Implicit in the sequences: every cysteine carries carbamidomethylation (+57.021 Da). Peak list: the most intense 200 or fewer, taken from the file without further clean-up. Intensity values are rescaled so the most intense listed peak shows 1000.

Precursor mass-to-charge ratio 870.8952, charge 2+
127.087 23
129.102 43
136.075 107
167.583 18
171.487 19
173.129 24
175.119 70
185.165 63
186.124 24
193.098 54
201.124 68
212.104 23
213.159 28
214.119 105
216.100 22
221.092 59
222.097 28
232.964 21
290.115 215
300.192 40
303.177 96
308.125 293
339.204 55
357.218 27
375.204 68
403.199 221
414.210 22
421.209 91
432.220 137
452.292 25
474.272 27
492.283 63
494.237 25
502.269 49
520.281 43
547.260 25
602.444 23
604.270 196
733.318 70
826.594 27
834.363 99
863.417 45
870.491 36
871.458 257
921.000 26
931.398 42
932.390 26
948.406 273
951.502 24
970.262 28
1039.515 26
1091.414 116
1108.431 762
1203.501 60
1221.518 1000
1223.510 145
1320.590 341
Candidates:
* GYSLVLCNTEGDEQR (0.99)
Formula: C71H113N21O28S | Calculated monoisotopic mass: 1739.7785 Da | Error: -1.5 ppm | Cleavages seen: 12 of 14 | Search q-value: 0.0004 | Precursor neutral mass: 1739.776 Da | Order taken from the database: G1-Y2, G11-D12
Annotated peaks: 175.119 = y1, 303.177 = y2, 432.220 = y3, 604.270 = y5, 733.318 = y6, 834.363 = y7, 948.406 = y8, 1108.431 = y9, 1221.518 = y10, 1320.590 = y11, 221.092 = b2, 308.125 = b3, 421.209 = b4, 520.281 = b5, 414.210 = y3-H2O, 1091.414 = y9-NH3, 1203.501 = y10-H2O, 290.115 = b3-H2O, 403.199 = b4-H2O, 502.269 = b5-H2O, 193.098 = a2, 492.283 = a5, 173.129 = internal SL-CO, 185.165 = internal LV-CO, 201.124 = internal SL, 213.159 = internal LV, 216.100 = internal NT, 300.192 = internal SLV, 136.075 = imm. Y

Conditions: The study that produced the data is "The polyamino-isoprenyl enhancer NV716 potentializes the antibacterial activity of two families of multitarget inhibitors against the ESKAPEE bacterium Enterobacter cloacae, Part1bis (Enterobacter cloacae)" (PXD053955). The specimen is from Enterobacter cloacae. The sample: strain: ATCC 23355; material: cell lysate; extract: streptavidin enrichment of click-labelled proteins. The peptides result from digestion with trypsin. What were the spectra measured on? Q Exactive Plus. The peak lists were processed by MaxQuant, which moves fragments of known charge to their 1+ m/z.